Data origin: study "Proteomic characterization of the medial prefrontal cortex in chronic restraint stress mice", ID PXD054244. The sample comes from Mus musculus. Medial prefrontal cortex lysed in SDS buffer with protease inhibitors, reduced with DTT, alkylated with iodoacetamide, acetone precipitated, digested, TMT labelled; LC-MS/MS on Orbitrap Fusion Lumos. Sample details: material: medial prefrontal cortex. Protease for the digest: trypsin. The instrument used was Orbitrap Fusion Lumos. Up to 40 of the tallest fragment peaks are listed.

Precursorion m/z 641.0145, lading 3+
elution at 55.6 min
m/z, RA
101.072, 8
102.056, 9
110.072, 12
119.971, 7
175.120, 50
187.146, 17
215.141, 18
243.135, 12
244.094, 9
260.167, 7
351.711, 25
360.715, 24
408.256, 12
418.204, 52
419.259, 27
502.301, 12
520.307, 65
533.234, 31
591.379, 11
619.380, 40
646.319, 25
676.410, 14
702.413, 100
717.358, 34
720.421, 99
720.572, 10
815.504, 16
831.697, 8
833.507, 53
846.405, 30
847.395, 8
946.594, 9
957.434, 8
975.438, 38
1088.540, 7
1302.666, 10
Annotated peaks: 175.120 y1 +R; 418.204 y3 +QD; 533.234 y4 +D; 646.319 y5 +L; 717.358 y6 +A; 846.405 y7 +E; 975.438 y8 +E; 1088.540 y9 +L; 1302.666 y11 +TL; 419.259 b1 +[+304.2071]-N; 520.307 b2 +T; 619.380 b3 +V; 720.421 b4 +T; 833.507 b5 +L; 946.594 b6 +L; 957.434 y8-H2O; 502.301 b2-H2O; 702.413 b4-H2O; 815.504 b5-H2O; 591.379 a3; 187.146 TL-CO internal; 215.141 TL internal; 243.135 LE internal; 244.094 DQ internal; 101.072 imm. Q; 102.056 imm. E
Peptide candidates: {"[+304.2071]-NTVTLLEEALDQDR": "near certain, 99%"}
Mods: a TMTpro tag on the N-terminus
Elemental formula: C75[13C]7H138N20[15N]2O30
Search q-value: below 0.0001
Protein's organism: Mus musculus